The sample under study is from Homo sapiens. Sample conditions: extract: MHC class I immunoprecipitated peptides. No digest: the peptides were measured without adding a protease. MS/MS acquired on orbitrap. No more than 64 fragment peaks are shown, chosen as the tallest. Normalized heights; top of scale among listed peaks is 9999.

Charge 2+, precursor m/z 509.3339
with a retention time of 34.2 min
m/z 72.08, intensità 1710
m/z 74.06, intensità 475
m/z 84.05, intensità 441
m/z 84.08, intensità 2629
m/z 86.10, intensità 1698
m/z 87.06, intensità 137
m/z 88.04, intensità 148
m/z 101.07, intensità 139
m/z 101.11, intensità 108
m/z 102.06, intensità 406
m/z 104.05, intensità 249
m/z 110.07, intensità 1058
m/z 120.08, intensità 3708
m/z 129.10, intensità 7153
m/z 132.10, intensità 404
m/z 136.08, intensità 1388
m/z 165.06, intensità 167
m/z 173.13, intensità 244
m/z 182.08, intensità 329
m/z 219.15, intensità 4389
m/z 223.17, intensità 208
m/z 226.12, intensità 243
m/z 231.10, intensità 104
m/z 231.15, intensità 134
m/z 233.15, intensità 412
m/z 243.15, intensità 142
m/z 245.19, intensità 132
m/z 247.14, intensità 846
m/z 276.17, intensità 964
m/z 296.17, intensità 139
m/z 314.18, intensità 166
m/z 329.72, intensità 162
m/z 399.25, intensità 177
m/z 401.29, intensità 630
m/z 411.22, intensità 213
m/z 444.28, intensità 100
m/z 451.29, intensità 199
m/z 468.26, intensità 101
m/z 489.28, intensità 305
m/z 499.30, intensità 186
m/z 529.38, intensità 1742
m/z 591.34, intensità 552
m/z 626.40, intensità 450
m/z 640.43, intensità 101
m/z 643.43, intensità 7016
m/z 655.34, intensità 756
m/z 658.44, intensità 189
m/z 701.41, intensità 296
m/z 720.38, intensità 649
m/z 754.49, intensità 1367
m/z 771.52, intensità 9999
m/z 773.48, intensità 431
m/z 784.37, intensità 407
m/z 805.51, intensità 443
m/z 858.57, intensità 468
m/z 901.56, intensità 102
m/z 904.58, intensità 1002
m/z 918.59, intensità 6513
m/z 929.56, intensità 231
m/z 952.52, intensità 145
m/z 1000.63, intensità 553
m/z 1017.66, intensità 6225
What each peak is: 132.10 -> y1; 245.19 -> y2; 401.29 -> y3; 529.38 -> y4; 643.43 -> y5; 771.52 -> y6; 918.59 -> y7; 247.14 -> b2; 489.28 -> b4; 773.48 -> b6; 626.40 -> y5-NH3; 901.56 -> y7-NH3; 451.29 -> y7-NH3 2+; 219.15 -> a2; 1017.66 -> p; 243.15 -> int KN; 276.17 -> int FK; 399.25 -> int NKR; 84.08 -> Imm-K-NH3; 86.10 -> Imm-L/I; 87.06 -> Imm-N; 101.11 -> Imm-K; 120.08 -> Imm-F
Plausible peptides:
1) VFKNKRIL, 98%
Chemical formula: C48H84N14O10 | Calculated monoisotopic mass: 1016.6495 Da | Precursor error: +3.7 ppm | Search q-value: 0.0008 | From protein: Large ribosomal subunit protein eL19 (RPL19, P84098) | Species: Homo sapiens | Residues whose order the peaks leave open: none